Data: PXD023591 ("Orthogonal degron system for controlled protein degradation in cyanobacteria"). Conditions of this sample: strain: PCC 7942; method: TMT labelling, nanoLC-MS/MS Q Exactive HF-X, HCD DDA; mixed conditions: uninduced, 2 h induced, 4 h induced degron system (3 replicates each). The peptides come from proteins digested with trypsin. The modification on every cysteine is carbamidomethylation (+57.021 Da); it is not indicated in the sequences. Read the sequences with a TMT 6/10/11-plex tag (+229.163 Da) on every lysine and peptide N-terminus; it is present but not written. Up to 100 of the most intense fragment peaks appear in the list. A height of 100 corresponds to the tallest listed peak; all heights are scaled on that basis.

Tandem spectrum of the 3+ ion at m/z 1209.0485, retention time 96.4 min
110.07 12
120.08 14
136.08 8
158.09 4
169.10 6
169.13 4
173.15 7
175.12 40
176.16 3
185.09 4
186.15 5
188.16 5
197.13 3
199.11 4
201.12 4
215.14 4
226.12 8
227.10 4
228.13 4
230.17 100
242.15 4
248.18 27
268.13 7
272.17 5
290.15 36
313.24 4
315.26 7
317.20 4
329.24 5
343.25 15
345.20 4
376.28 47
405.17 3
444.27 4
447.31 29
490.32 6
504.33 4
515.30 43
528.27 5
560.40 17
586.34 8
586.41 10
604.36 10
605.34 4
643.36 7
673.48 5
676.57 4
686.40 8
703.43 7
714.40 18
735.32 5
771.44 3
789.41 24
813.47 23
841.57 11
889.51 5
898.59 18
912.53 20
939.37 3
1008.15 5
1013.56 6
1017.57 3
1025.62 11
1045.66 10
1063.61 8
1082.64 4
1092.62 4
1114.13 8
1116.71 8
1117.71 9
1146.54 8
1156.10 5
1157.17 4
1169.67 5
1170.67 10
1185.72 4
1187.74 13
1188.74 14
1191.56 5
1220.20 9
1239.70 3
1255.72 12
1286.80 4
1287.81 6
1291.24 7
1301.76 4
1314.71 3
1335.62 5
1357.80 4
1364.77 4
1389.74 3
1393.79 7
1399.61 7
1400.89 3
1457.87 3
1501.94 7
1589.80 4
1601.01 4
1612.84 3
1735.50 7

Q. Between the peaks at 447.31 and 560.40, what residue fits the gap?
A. It works out to 113.09, which fits leucine or isoleucine (L/I) (residue mass 113.08).

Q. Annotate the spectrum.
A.
230.17  cleaved tag
376.28  y1
515.30  b3
447.31  y2
813.47  b7
912.53  b8
898.59  y7
714.40  b6
560.40  y3
343.25  b1
120.08  imm F
1188.74  y10+i
1187.74  y10
1025.62  b9
841.57  y6
1045.66  y8
1117.71  y9+i
226.12  GPA internal
1116.71  y9
586.34  b4
686.40  a6
643.36  b5
315.26  a1
1013.56  b17(2+)
1287.81  y11+i
673.48  y4
1169.67  b11
1082.64  b10
1286.80  y11
242.15  VAA internal
228.13  GAV internal

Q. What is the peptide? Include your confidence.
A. LGDAGAVVLGSSPEEGKVTLVAAFGPAIIAK
Match probability: 0.99

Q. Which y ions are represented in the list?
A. y1, y2, y3, y4, y6, y7, y8, y9, y10 and y11.